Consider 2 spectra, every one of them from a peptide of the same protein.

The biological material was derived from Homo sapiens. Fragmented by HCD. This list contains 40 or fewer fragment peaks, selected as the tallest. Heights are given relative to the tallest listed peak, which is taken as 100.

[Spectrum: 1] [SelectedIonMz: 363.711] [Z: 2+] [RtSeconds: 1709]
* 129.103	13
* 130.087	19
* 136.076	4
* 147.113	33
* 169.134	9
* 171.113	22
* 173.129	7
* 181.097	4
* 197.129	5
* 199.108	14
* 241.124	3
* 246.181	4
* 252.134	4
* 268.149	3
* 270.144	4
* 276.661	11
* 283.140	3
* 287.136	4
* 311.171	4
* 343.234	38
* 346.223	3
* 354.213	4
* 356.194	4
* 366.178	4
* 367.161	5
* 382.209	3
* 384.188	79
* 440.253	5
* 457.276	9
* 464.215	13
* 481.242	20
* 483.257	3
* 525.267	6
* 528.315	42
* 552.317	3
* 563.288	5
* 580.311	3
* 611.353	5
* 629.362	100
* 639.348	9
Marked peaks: 129.103 is y1-H2O, 130.087 is y1-NH3, 147.113 is y1, 169.134 is int(PV-CO), 171.113 is a2, 181.097 is b2-H2O, 197.129 is int(PV), 199.108 is b2, 246.181 is y2, 252.134 is b3-H2O, 270.144 is b3, 283.140 is int(ANP), 287.136 is int(TAN), 311.171 is int(NPV), 343.234 is y3, 356.194 is a4, 366.178 is b4-H2O, 367.161 is b4-NH3, 382.209 is int(ANPV), 384.188 is b4, 440.253 is y4-NH3, 457.276 is y4, 464.215 is b5-NH3, 481.242 is b5, 528.315 is y5, 552.317 is a6, 563.288 is b6-NH3, 580.311 is b6, 611.353 is y6-H2O, 629.362 is y6
Best hit: PTANPVK, 0.99

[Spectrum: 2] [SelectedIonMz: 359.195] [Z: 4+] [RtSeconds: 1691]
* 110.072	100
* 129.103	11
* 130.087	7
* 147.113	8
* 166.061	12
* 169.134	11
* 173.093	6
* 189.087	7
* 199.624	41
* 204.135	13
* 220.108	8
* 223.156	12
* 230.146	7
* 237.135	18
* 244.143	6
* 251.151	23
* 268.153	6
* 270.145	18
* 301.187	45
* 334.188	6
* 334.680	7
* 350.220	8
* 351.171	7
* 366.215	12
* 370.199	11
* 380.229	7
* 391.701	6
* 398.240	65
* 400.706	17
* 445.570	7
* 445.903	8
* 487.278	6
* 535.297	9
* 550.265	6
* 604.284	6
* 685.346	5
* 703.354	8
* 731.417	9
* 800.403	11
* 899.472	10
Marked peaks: 110.072 is imm. H, 129.103 is y1-H2O, 130.087 is y1-NH3, 147.113 is y1, 199.624 is y4++, 204.135 is y2, 223.156 is int(HL-CO), 237.135 is b2, 244.143 is b4++, 251.151 is int(HL), 268.153 is y5++, 301.187 is y3, 334.188 is int(PVH), 350.220 is b3, 366.215 is y7++, 380.229 is y4-H2O, 391.701 is b7-H2O++, 398.240 is y4, 400.706 is b7++, 445.570 is y12+++, 445.903 is y12+++ isotope, 487.278 is b4, 535.297 is y5, 685.346 is b6-H2O, 703.354 is b6, 731.417 is y7, 800.403 is b7, 899.472 is b8
Best hit: VHLHSEPVHPPGK, 0.99

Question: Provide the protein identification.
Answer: Protein Largen (PRR16, Q569H4).

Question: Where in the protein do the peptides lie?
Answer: PTANPVK (142-148), VHLHSEPVHPPGK (231-243).

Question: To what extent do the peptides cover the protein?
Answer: In residues: 20 of 304, or 7%.